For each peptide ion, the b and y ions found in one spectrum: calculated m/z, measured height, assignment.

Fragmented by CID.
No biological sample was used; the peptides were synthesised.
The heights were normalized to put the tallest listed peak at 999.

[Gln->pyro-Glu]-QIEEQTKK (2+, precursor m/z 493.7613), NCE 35
147.113 150 y1
225.123 310 b2
252.661 20 y4²⁺
275.208 160 y2
317.182 519 y5²⁺
354.166 320 b3
376.255 480 y3
381.703 320 y6²⁺
420.709 30 b7²⁺
438.245 50 y7²⁺
483.209 170 b4
504.314 370 y4
611.267 70 b5
633.357 999 y5
712.315 350 b6
762.399 290 y6
840.410 50 b7

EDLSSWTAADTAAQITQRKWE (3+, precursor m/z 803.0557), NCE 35
245.077 10 b2
358.161 10 b3
580.315 10 y9²⁺
615.833 10 y10²⁺
666.357 50 y11²⁺
718.304 20 b6
759.389 190 y13²⁺
794.908 110 y14²⁺
845.431 999 y15²⁺
938.471 739 y16²⁺
973.466 60 b18²⁺
981.987 569 y17²⁺
1025.503 450 y18²⁺
1082.045 160 y19²⁺

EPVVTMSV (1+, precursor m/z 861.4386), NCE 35
326.171 45 b3
336.159 45 y3
425.239 227 b4
437.206 182 y4
526.287 227 b5
536.275 318 y5
635.343 45 y6
657.328 999 b6
744.360 704 b7

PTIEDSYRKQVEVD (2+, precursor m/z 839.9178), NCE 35
312.192 10 b3
441.234 80 b4
461.224 20 y4
481.733 20 b8²⁺
545.780 40 b9²⁺
556.261 150 b5
562.291 40 y9²⁺
589.283 40 y5
609.809 80 b10²⁺
619.804 20 y10²⁺
643.293 20 b6
659.344 330 b11²⁺
684.326 20 y11²⁺
717.378 70 y6
723.865 659 b12²⁺
740.868 180 y12²⁺
773.399 999 b13²⁺
791.391 130 y13²⁺
806.357 40 b7
873.479 30 y7
962.458 110 b8
1036.542 60 y8
1090.553 130 b9
1123.574 210 y9
1218.611 100 b10
1238.601 110 y10
1317.680 50 b11
1367.644 50 y11
1446.722 10 b12
1480.728 10 y12

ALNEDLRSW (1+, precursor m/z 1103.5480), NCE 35
448.230 40 y3
543.241 60 b5
561.314 999 y4
656.325 50 b6
676.341 130 y5
805.384 20 y6
812.426 260 b7
899.458 110 b8
919.427 30 y7
1032.511 20 y8

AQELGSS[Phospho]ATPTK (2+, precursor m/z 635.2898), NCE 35
200.103 220 b2
248.160 20 y2
329.146 270 b3
345.213 729 y3
414.679 30 y8²⁺
442.230 310 b4
446.261 210 y4
471.221 20 y9²⁺
499.251 100 b5
517.298 70 y5
535.742 70 y10²⁺
586.283 999 b6
599.771 90 y11²⁺
684.296 130 y6
753.281 30 b7
771.328 130 y7
824.319 50 b8
828.350 729 y8
925.366 290 b9
941.434 380 y9
1022.419 10 b10
1070.477 250 y10
1123.467 40 b11

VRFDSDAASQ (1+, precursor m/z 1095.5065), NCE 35
403.245 20 b3
518.272 420 b4
605.304 40 b5
720.331 999 b6
791.368 50 b7
862.405 60 b8
949.437 80 b9

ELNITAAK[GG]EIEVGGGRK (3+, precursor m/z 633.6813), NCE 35
243.134 10 b2
287.177 10 y6²⁺
357.177 20 b3
408.240 10 y8²⁺
417.257 10 y4
470.261 20 b4
472.762 10 y9²⁺
474.278 60 y5
573.347 40 y6
593.831 50 y10²⁺
664.868 160 y12²⁺
702.389 20 y7
713.383 10 b7
715.392 999 y13²⁺
771.934 170 y14²⁺
815.473 10 y8
828.955 140 y15²⁺
876.966 20 b16²⁺
885.497 20 y16²⁺

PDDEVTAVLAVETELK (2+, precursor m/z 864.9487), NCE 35
260.197 10 y2
328.114 170 b3
389.239 20 y3
457.157 200 b4
490.287 160 y4
556.225 280 b5
619.330 300 y5
657.273 110 b6
701.395 30 y13²⁺
718.398 390 y6
728.310 290 b7
789.435 789 y7
816.422 30 y15²⁺
827.378 509 b8
902.519 939 y8
940.462 330 b9
1001.588 599 y9
1011.499 230 b10
1072.625 380 y10
1110.568 170 b11
1173.672 999 y11
1239.610 120 b12
1272.741 190 y12
1340.658 40 b13
1401.784 40 y13
1469.701 20 b14
1516.810 40 y14
1582.785 50 b15
1631.837 30 y15